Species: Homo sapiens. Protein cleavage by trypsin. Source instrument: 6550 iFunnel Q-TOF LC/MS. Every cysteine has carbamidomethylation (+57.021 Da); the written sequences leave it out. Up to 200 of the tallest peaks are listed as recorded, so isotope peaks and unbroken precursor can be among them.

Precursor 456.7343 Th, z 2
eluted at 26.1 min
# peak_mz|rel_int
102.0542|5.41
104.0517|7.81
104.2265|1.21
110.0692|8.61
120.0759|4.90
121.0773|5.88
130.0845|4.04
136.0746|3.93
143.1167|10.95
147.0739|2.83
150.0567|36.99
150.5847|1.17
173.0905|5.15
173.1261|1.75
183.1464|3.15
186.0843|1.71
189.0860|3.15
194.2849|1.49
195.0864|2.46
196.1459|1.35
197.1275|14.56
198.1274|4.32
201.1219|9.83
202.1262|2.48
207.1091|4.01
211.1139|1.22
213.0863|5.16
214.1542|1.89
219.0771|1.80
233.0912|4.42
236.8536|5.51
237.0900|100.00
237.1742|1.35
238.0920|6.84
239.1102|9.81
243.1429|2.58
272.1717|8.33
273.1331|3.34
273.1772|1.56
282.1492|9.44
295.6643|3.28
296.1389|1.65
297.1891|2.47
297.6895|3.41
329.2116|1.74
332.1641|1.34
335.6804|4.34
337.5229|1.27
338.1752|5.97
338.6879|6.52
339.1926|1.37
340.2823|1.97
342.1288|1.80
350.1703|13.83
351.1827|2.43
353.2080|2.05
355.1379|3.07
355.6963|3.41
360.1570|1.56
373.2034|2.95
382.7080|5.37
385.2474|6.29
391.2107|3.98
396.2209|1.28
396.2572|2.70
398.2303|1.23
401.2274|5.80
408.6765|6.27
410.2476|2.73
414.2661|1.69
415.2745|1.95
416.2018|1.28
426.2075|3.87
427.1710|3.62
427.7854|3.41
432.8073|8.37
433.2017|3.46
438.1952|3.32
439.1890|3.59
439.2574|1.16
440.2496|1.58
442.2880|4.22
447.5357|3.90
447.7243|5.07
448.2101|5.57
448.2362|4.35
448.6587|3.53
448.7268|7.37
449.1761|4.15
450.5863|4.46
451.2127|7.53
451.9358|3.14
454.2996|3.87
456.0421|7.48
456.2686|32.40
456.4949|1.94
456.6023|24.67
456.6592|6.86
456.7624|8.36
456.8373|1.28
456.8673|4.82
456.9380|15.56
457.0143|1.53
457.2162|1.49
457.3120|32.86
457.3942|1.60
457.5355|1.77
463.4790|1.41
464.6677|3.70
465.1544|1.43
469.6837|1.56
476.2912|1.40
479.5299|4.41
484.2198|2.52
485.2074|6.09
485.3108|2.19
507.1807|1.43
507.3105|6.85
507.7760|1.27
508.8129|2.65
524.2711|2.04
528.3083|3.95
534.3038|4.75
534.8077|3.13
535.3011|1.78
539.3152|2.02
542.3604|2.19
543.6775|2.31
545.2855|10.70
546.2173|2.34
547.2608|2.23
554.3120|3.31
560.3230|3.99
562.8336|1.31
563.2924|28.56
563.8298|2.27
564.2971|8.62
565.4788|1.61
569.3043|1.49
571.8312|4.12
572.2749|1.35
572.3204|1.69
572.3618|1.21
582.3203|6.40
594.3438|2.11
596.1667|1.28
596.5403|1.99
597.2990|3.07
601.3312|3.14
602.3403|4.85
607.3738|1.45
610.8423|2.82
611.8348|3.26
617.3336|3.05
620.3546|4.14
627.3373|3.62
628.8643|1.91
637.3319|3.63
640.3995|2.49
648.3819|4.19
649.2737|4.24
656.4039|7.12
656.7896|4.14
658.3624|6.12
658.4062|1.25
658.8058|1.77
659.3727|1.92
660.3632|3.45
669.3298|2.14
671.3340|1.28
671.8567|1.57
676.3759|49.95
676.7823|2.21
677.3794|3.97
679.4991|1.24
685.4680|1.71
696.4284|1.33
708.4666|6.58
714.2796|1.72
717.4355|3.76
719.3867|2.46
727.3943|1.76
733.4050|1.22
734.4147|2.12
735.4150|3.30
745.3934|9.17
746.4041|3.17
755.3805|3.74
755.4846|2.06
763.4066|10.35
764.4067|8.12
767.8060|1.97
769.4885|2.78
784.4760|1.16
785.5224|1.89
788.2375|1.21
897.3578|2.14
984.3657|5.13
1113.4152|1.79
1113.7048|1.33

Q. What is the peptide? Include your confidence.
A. HTGPGILSM (confidence 90%)

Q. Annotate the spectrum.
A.
  104.0517 imm(M)
  110.0692 imm(H)
  150.0567 y1
  173.1261 internal LS-CO
  201.1219 internal LS
  202.1262 internal LS M+1
  211.1139 a2
  219.0771 y2-H2O
  237.0900 y2
  238.0920 y2 M+1
  239.1102 b2
  282.1492 b6 2+
  296.1389 b3
  332.1641 y3-H2O
  338.6879 b7 2+
  339.1926 b7 2+ M+1
  350.1703 y3
  373.2034 b8-H2O 2+
  447.7243 p-H2O 2+
  448.2101 p-NH3 2+
  545.2855 b6-H2O
  563.2924 b6
  564.2971 b6 M+1
  617.3336 y6
  648.3819 a7
  658.3624 b7-H2O
  676.3759 b7
  677.3794 b7 M+1
  735.4150 a8
  745.3934 b8-H2O
  763.4066 b8
  764.4067 b8 M+1

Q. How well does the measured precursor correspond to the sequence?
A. Error in ppm: +0.6 (calculated m/z 456.7340).

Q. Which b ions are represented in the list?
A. b2, b3, b6, b7 and b8.

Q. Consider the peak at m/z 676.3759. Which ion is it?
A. The m/z 676.3759 peak is b7, meaning the first 7 residues (HTGPGIL), charge 1+.

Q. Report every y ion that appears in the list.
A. y1, y2, y3 and y6.